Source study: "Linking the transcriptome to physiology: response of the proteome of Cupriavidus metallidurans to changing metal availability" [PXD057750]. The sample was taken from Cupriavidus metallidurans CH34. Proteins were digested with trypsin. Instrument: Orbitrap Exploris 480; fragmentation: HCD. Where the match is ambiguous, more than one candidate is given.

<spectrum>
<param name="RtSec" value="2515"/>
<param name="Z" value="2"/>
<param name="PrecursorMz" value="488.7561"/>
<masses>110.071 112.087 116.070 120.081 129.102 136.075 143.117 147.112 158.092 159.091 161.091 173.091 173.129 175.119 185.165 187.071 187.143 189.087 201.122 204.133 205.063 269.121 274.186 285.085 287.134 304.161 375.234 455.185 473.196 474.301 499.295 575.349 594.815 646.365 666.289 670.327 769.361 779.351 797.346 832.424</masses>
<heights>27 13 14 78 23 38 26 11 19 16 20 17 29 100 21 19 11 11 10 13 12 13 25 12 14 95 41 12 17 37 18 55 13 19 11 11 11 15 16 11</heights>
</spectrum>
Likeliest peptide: ASAGDTVTVR (0.99)
Modified residues: none | Calculated monoisotopic mass: 975.4985 Da | Precursor mass error: -0.9 ppm | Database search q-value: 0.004 | Source protein: sulfate adenylyltransferase (cysN, Q1LJJ1) | Position in protein: 297-306 | Protein's organism: Cupriavidus metallidurans | Termini: one end was not made by the enzyme
Explained peaks: {"Imm-R-17": 112.087, "y1-17": 158.092, "y1": 175.119, "b4-18": 269.121, "y2": 274.186, "b4": 287.134, "y3": 375.234, "y4": 474.301, "y5": 575.349}